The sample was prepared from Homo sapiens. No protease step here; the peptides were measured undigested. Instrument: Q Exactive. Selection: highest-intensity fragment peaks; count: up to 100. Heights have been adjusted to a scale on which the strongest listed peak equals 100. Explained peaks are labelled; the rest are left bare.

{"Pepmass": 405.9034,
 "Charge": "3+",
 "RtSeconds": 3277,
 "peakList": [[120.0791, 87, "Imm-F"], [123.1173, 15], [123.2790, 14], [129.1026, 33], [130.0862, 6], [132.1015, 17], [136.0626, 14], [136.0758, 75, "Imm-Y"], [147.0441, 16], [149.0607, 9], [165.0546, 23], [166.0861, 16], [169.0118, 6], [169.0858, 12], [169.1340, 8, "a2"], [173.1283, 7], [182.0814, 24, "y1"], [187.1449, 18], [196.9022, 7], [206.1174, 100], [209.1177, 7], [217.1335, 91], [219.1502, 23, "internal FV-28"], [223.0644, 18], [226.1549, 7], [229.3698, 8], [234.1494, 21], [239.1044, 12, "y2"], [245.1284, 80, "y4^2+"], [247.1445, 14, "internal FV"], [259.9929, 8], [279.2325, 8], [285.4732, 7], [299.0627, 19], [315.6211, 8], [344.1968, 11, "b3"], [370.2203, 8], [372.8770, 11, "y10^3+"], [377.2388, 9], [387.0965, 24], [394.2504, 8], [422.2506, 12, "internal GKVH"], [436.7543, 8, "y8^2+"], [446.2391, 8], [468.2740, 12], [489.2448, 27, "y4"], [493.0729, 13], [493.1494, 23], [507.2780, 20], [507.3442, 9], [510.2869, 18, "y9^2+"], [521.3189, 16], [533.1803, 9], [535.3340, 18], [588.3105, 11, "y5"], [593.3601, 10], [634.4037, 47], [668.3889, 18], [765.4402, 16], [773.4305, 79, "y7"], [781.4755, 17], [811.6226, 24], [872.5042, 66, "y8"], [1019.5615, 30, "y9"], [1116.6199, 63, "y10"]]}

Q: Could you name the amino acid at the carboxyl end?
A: Tyrosine [Y].

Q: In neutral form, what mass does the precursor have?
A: That works out to 1214.688 Da: (m/z − 1.00728) × 3.

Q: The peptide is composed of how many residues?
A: 11 amino acid residues.

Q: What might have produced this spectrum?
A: VPFVGKVHIGY (99%)